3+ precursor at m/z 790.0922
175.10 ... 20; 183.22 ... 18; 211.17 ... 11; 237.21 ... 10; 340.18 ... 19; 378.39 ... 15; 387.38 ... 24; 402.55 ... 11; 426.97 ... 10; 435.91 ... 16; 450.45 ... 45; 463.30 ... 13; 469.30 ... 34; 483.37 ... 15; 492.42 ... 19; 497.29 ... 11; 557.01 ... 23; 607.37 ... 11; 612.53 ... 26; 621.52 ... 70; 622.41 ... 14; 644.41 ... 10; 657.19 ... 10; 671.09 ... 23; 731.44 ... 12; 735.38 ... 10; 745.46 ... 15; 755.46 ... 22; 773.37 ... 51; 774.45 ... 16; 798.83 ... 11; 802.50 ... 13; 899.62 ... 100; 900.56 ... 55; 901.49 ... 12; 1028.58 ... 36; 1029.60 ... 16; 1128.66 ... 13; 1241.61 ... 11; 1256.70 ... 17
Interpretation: EGHRPPVPIEEVEPASEIVKR, 0.99
PTMs: none
Formula: C104H170N30O33
Mass error: +0.0 ppm
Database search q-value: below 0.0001
Observed mass: 2367.255 Da
Ions assigned:
175.10 ... 20 <y1>; 183.22 ... 18 <none>; 211.17 ... 11 <none>; 237.21 ... 10 <none>; 340.18 ... 19 <none>; 378.39 ... 15 <none>; 387.38 ... 24 <b7²⁺>; 402.55 ... 11 <none>; 426.97 ... 10 <none>; 435.91 ... 16 <b8²⁺>; 450.45 ... 45 <y8²⁺>; 463.30 ... 13 <none>; 469.30 ... 34 <none>; 483.37 ... 15 <none>; 492.42 ... 19 <b9²⁺>; 497.29 ... 11 <y4-H2O>; 557.01 ... 23 <b10²⁺>; 607.37 ... 11 <none>; 612.53 ... 26 <b11-H2O²⁺>; 621.52 ... 70 <b11²⁺>; 622.41 ... 14 <none>; 644.41 ... 10 <y5>; 657.19 ... 10 <none>; 671.09 ... 23 <b12²⁺>; 731.44 ... 12 <y6>; 735.38 ... 10 <b13²⁺>; 745.46 ... 15 <a7>; 755.46 ... 22 <b7-H2O>; 773.37 ... 51 <b7>; 774.45 ... 16 <b7 13C>; 798.83 ... 11 <y14²⁺>; 802.50 ... 13 <y7>; 899.62 ... 100 <y8>; 900.56 ... 55 <y8 13C>; 901.49 ... 12 <none>; 1028.58 ... 36 <y9>; 1029.60 ... 16 <y9 13C>; 1128.66 ... 13 <none>; 1241.61 ... 11 <b11>; 1256.70 ... 17 <y11>

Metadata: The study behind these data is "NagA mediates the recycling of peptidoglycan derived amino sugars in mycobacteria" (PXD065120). The biological source of the sample is Mycolicibacterium smegmatis. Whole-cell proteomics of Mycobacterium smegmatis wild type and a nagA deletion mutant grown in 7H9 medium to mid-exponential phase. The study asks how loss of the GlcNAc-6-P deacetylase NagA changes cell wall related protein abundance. Conditions of this sample: material: whole cells; medium: Middlebrook 7H9; time: mid-exponential phase (OD600 0.8); genotype: wild type. Digest: trypsin. Run on Orbitrap Fusion. Low-resolution MS/MS; allow 0.5 m/z on fragment masses.